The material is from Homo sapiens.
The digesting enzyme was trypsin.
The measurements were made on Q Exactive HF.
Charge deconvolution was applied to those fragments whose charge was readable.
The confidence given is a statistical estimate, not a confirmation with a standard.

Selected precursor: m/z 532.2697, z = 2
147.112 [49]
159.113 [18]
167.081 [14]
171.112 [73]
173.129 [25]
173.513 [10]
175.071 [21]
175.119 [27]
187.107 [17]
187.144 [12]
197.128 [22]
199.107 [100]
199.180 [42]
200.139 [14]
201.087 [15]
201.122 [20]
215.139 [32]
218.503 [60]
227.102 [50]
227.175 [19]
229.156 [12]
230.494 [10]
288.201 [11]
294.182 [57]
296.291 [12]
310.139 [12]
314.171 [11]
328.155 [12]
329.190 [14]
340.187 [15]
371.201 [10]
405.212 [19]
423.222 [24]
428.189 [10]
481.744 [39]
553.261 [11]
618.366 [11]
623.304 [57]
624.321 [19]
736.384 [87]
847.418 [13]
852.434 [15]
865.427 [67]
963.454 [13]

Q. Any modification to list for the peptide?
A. The answer is no.

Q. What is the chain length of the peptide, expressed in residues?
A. 9 residues.

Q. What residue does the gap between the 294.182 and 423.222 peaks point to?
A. The residue matching the gap of 129.040 is glutamate (E), residue mass 129.043.

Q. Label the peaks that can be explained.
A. 199.107 (b2) | 736.384 (y6) | 171.112 (a2) | 865.427 (y7) | 623.304 (y5) | 294.182 (y2) | 227.102 (int PE) | 147.112 (y1) | 481.744 (y8^2) | 423.222 (y3) | 405.212 (y3-18) | 201.087 (int AE) | 340.187 (int PEL) | 847.418 (y7-18) | 310.139 (b3-18) | 314.171 (int ELA)

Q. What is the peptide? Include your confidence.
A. TPELAEEFK (prob. 99%)

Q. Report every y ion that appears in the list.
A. y1, y2, y3, y5, y6, y7 and y8.